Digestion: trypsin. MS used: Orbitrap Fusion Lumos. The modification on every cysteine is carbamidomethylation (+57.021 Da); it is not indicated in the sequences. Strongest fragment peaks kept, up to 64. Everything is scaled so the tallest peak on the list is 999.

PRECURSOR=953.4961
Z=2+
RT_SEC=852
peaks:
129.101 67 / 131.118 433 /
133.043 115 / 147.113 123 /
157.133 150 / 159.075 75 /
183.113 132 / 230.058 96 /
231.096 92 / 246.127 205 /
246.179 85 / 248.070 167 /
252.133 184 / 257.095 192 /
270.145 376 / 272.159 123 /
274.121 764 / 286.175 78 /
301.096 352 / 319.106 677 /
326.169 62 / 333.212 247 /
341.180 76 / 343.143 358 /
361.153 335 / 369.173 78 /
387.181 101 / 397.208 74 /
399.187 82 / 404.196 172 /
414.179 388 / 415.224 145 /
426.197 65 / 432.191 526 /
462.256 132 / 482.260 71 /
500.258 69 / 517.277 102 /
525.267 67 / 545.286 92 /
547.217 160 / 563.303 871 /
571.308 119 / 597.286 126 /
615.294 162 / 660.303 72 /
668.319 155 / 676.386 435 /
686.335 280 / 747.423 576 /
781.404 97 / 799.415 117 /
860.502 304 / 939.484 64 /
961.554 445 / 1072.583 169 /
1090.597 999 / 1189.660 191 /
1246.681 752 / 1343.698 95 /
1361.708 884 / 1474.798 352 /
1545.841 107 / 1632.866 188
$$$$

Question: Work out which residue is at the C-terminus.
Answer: Lysine, symbol K.

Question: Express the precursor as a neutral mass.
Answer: 1904.978 Da, from (m/z − 1.00728) × 2.

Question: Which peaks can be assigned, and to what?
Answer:
* 147.113 = y1
* 246.179 = y2
* 333.212 = y3
* 462.256 = y4
* 563.303 = y5
* 676.386 = y6
* 747.423 = y7
* 860.502 = y8
* 961.554 = y9
* 1090.597 = y10
* 1189.660 = y11
* 1246.681 = y12
* 1361.708 = y13
* 1474.798 = y14
* 1545.841 = y15
* 1632.866 = y16
* 274.121 = b2
* 361.153 = b3
* 432.191 = b4
* 660.303 = b6
* 129.101 = y1-H2O
* 1072.583 = y10-H2O
* 343.143 = b3-H2O
* 414.179 = b4-H2O
* 246.127 = a2
* 404.196 = a4
* 159.075 = internal-SA
* 230.058 = internal-CS-H2O
* 231.096 = internal-ET
* 248.070 = internal-CS
* 272.159 = internal-SAL
* 286.175 = internal-TLA
* 301.096 = internal-CSA-H2O
* 319.106 = internal-CSA
* 133.043 = immonium C(cam)

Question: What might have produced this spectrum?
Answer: ICSALDGVETLAITESVK
Certainty: 99%

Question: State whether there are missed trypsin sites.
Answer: It has none.

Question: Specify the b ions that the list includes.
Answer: b2, b3, b4 and b6.